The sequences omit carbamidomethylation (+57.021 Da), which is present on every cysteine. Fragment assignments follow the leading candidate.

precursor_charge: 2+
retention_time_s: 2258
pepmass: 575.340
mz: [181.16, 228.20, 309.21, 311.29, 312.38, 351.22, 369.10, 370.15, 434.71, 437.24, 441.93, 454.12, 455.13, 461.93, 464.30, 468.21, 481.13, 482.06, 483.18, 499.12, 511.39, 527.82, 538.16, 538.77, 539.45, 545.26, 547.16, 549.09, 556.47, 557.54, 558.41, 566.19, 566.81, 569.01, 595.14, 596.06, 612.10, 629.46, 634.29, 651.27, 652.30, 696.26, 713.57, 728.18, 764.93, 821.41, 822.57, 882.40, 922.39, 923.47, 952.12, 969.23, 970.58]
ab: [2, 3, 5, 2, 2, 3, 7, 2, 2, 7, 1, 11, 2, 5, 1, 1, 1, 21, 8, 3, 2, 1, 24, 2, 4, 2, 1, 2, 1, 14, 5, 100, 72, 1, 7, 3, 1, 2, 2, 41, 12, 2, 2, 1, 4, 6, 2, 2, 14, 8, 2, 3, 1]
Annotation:
- b2, 228.20
- y3, 309.21
- b4-NH3, 369.10
- b4-NH3 iso1, 370.15
- y4, 437.24
- y9++, 461.93
- b5-NH3, 482.06
- b5-NH3 iso1, 483.18
- b5, 499.12
- y5, 538.16
- parent-H2O++, 566.19
- b6-NH3, 595.14
- b6-NH3 iso1, 596.06
- y6, 651.27
- y6 iso1, 652.30
- y8, 821.41
- y8 iso1, 822.57
- y9, 922.39
- y9 iso1, 923.47
- b10, 969.23
Candidates, best first:
1) QVTGIITQGAR(+6.02)	0.99
Monoisotopic mass: 1148.6609 Da
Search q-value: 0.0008
Protein match: Lactadherin (Mfge8, P21956)
Residues: 376-386
Organism: Mus musculus
Observed mass: 1148.665 Da
Residues the ladder does not order: Q1-V2, G4-I5, G9-A10

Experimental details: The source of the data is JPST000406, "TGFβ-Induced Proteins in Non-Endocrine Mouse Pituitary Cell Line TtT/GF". The material is from Mus musculus. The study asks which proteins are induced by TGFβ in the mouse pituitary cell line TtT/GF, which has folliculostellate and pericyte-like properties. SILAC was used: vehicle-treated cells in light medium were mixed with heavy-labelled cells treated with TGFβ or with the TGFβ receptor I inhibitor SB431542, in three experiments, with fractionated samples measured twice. Conditions of this sample: strain: TtT/GF; material: cultured cells; silac mix: vehicle (light) and SB431542 TGFβ receptor I inhibitor (heavy); fraction: fraction 21. The protease used was trypsin. The instrument was LTQ Orbitrap. Expect fragment mass errors of up to 0.5 m/z.